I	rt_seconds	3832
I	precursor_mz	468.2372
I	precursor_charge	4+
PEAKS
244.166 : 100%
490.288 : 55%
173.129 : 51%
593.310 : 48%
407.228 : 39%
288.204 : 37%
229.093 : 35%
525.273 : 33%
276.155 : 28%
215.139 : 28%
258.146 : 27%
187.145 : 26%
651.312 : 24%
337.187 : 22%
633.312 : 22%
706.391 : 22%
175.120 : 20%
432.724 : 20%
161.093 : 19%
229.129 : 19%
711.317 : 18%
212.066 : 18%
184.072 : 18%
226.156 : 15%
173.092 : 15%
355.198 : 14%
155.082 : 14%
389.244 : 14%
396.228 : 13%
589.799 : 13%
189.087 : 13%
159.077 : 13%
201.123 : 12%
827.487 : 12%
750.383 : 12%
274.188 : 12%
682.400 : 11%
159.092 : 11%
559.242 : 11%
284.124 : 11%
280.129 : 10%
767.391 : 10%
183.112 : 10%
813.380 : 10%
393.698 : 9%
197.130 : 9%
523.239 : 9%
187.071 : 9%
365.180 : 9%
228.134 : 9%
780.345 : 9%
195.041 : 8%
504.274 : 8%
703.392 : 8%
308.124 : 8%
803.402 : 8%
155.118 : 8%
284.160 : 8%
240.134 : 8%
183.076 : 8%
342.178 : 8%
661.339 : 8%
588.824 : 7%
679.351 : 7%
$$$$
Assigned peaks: 175.120 is y1, 274.188 is y2, 651.312 is y11++, 173.092 is b2, 803.402 is b8, 525.273 is y9-H2O++, 155.082 is b2-H2O, 284.124 is b3-H2O, 159.092 is imm W
Proposed sequence: ATEPGLFSVWAHNGEVR (prob. 0.65)
Observed mass: 1868.920 Da

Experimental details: The material is from Mus musculus. The protease here was trypsin. Instrument: Orbitrap Exploris 480 (fragmentation by HCD).